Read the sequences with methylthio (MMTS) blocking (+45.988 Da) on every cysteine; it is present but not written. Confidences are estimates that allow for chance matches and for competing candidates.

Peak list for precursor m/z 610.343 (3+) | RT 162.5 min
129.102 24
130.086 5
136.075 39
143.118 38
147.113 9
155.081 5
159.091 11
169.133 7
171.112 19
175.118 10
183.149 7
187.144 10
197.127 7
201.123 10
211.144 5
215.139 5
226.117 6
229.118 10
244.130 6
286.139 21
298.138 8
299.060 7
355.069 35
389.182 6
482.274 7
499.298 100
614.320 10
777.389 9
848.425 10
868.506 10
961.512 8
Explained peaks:
499.298,y4
136.075,imm(Y)
143.118,a2
286.139,b3
171.112,b2
229.118,int ID
201.123,int ID-CO
175.118,y1
868.506,b8
614.320,y5
848.425,y7
777.389,y6
961.512,y8
183.149,int PI-CO
482.274,y4-NH3
244.130,int DK
211.144,int PI
Peptide call: GIDLLDKLLAYDPINR
ID confidence: 99%
Not ruled out: none in contention
PTMs: none
Formula: C83H137N21O25
Calculated mass: 1828.0094 Da
Share of listed intensity explained: 68%
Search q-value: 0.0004
Protein match: Cyclin-dependent kinase 1 (CDC28, P00546)
Organism: Saccharomyces cerevisiae
Measured neutral mass: 1828.007 Da
Residues the ladder does not order: G1-I2, L4-L8, P13-N15

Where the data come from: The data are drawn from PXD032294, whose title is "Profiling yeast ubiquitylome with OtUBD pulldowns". Source organism: Saccharomyces cerevisiae. Sample conditions: material: whole cell lysate, affinity pulldown eluate; medium: YPD; time: mid-exponential phase. The proteins had been digested by trypsin. Acquisition was done on Q Exactive.